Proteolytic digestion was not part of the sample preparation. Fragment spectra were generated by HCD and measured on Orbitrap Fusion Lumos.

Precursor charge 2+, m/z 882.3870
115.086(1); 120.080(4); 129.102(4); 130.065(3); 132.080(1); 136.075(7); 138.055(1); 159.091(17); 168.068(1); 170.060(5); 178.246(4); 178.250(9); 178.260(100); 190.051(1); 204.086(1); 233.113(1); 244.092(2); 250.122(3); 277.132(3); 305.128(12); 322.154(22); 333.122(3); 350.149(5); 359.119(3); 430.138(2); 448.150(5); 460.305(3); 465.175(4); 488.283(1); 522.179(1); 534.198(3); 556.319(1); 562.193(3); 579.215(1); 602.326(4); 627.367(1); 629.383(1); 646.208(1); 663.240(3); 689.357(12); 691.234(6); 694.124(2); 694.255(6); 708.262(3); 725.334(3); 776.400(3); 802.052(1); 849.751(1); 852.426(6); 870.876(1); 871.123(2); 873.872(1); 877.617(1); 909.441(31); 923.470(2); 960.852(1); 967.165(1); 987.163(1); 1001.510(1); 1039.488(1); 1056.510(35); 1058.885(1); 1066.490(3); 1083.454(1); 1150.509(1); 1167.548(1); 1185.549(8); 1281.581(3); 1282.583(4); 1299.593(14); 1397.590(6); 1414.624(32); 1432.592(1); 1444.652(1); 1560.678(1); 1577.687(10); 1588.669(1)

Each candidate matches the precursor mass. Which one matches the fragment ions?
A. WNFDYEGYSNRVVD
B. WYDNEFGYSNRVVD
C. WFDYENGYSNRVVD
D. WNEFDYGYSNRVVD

B. Matched b and y fragment ions: 8 for A, 16 for B, 8 for C and 8 for D.

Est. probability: 99%
Labelled peaks: 1056.510 y9, 1414.624 y12, 909.441 y8, 322.154 a2, 159.091 immonium W, 1299.593 y11, 689.357 y6, 1577.687 y13, 1185.549 y10, 136.075 immonium Y, 852.426 y7, 691.234 b5-NH3, 1397.590 y12-NH3, 350.149 b2, 465.175 b3, 602.326 y5, 1282.583 y11-H2O 13C, 120.080 immonium F, 359.119 internal-DNE, 708.262 b5, 1281.581 y11-H2O, 562.193 b4-NH3, 244.092 internal-NE, 1167.548 y10-H2O, 1432.592 b11, 1039.488 y9-NH3, 488.283 y4, 233.113 y2, 873.872 precursor-NH3++, 522.179 internal-YDNE, 579.215 b4